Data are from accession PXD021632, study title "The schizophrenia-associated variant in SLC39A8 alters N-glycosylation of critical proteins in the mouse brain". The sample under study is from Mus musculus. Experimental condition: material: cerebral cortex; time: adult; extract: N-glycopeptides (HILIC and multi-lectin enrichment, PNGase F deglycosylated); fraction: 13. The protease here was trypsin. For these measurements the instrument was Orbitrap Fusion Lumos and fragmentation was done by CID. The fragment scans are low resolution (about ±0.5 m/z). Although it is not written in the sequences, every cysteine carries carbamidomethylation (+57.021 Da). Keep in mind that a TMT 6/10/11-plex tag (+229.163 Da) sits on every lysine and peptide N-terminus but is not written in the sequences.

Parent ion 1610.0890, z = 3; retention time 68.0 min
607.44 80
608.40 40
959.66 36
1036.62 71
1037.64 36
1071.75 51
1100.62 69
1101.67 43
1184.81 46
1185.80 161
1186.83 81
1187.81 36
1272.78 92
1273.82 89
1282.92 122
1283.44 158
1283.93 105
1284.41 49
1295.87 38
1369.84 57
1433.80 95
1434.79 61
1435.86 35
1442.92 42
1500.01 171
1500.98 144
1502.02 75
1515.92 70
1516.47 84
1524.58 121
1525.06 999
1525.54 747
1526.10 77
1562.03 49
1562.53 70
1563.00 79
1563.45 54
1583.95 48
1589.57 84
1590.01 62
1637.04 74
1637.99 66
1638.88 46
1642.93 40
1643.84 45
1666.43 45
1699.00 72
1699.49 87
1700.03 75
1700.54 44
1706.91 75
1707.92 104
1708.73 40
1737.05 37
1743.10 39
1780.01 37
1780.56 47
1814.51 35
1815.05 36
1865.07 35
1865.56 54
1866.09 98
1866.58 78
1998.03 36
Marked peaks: 959.66: y8; 1185.80: y10; 1272.78: y11; 1442.92: y13; 1500.01: y14; 1637.04: y15; 1562.03: y28++; 1865.07: y33++; 607.44: b3; 1100.62: b7; 1433.80: b10; 1706.91: b12; 1071.75: y9-NH3; 608.40: b3 isotope; 1101.67: b7 isotope; 1186.83: y10 isotope; 1273.82: y11 isotope; 1434.79: b10 isotope; 1500.98: y14 isotope; 1637.99: y15 isotope
Best hit: VYDACM[Oxidation]DAFDCLPLAALMNQQFLCVHGGLSPEINTLDDIR
Confidence: good, 90%
Modified residues: oxidation on M6; Formula: C206[13C]4H328N53[15N]O66S5; Calculated mass: 4827.2678 Da; Intensity explained: 26%; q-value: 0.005; Source protein: Protein phosphatase 3 catalytic subunit alpha (Ppp3ca, P63328); Order not shown by the fragments: V1-D3, A4-D7, A8-D10, C11-L12, P13-V25, G28-L29, P31-E32, I33-R40